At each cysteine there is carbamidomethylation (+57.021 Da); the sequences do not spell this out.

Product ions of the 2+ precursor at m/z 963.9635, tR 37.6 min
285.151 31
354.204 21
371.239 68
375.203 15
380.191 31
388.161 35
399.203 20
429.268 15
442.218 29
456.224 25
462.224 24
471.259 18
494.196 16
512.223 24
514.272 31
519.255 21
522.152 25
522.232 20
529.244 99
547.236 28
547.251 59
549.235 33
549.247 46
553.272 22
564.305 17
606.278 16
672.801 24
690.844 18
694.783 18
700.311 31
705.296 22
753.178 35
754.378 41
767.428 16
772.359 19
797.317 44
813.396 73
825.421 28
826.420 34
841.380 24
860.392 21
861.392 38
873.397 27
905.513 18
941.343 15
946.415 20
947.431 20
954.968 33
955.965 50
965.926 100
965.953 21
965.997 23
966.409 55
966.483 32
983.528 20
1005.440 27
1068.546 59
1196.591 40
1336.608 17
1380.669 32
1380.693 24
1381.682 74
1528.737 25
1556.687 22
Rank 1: LGMTGSPSGASGVAYGYPVR
Probability correct: 90%
PTMs: none
Monoisotopic mass: 1925.9305 Da
Mass error: -9.4 ppm
Explained intensity: 33%
Bonds covered: 9 of 19
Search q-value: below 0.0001
Neutral mass: 1925.912 Da
Stretches of unproven order: L1-M3, T4-S6, P7-S8, G9-A10, G12-V13, G16-Y17, P18-R20
Interpreted peaks: 371.239 [y3], 754.378 [y6], 825.421 [y7], 1068.546 [y10], 1196.591 [y12], 1380.693 [y14], 690.844 [y14 2+], 813.396 [y17 2+], 547.251 [b6], 946.415 [b11], 1336.608 [b15], 1556.687 [b17], 442.218 [b5-H2O], 529.244 [b6-H2O], 841.380 [b10-H2O], 519.255 [a6], 954.968 [prec-H2O 2+]

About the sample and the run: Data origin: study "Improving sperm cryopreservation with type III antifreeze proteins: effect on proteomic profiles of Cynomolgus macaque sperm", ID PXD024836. The sample: organism: Macaca fascicularis; material: sperm. enzyme=trypsin. MS used: timsTOF Pro.